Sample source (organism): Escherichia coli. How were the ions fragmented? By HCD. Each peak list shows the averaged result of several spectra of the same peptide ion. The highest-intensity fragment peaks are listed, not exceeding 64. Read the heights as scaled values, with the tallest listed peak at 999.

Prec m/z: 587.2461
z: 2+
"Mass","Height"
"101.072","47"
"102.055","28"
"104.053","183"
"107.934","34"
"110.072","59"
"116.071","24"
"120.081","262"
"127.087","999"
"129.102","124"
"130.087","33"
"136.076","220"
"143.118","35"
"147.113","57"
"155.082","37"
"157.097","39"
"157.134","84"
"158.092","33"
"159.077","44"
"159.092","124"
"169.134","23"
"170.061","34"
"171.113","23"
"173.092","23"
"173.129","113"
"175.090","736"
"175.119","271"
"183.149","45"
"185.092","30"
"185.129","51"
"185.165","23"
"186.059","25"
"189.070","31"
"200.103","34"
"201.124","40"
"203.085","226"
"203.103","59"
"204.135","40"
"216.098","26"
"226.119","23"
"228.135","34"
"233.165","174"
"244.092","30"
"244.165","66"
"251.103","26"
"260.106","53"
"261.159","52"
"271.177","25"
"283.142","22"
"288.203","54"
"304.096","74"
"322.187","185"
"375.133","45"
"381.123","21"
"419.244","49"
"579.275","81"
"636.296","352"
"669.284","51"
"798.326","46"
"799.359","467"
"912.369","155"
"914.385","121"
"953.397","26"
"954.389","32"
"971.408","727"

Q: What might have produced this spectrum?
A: AMGDYGC[Carbamidomethyl]MLR
Estimated confidence: 0.99

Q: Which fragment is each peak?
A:
| m/z | ion |
|---|---|
| 104.053 | immonium M |
| 136.076 | immonium Y |
| 158.092 | y1-NH3 |
| 175.090 | a2 |
| 175.119 | y1 |
| 189.070 | int MG |
| 203.085 | b2 |
| 260.106 | b3 |
| 271.177 | y2-NH3 |
| 288.203 | y2 |
| 304.096 | int MGD |
| 375.133 | b4 |
| 381.123 | int YGC[Carbamidomethyl] |
| 419.244 | y3 |
| 579.275 | y4 |
| 636.296 | y5 |
| 799.359 | y6 |
| 914.385 | y7 |
| 953.397 | y8-H2O |
| 954.389 | y8-NH3 |
| 971.408 | y8 |

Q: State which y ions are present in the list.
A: y1, y2, y3, y4, y5, y6, y7 and y8.